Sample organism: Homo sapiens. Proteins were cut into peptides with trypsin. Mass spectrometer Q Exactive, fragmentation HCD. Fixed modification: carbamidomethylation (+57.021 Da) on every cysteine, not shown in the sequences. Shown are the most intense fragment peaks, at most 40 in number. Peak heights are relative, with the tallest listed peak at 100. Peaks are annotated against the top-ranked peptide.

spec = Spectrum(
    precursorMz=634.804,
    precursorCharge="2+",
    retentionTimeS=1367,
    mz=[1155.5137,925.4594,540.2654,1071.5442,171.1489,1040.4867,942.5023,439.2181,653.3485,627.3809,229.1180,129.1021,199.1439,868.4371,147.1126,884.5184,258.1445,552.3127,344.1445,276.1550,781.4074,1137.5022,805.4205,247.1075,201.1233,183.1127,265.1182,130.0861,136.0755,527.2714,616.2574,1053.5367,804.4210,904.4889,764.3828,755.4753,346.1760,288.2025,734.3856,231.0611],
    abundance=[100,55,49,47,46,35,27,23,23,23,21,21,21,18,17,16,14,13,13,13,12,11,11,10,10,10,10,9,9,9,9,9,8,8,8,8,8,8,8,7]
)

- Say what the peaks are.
  * 147.1126 = y1+ +K
* 276.1550 = y2+ +E
* 439.2181 = y3+ +Y
* 540.2654 = y4+ +T
* 653.3485 = y5+ +I
* 781.4074 = y6+ +Q
* 868.4371 = y7+ +S
* 925.4594 = y8+ +G
* 1040.4867 = y9+ +D
* 1155.5137 = y10+ +N[Deamidated]
* 229.1180 = b2+ +LN[Deamidated]
* 344.1445 = b3+ +D
* 616.2574 = b6+ +GSQ
* 129.1021 = y1-H2O+
* 130.0861 = y1-NH3+
* 258.1445 = y2-H2O+
* 764.3828 = y6-NH3+
* 1137.5022 = y10-H2O+
* 201.1233 = a2+
* 231.0611 = int N[Deamidated]D
* 247.1075 = int TY-H2O
* 265.1182 = int TY
* 136.0755 = imm(Y)

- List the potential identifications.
  LN[Deamidated]DGSQITYEK [high, 99%]

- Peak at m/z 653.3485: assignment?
  The identity of the m/z 653.3485 peak is y5+: the last 5 residues (ITYEK), charge 1+.

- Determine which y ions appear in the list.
  y1, y2, y3, y4, y5, y6, y7, y8, y9 and y10.

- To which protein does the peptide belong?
  Apoptosis-inducing factor 1, mitochondrial (AIFM1, O95831), residues 245 to 255.

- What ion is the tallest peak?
  m/z 1155.5137 corresponds to y10+, i.e. the last 10 residues (NDGSQITYEK), charge 1+.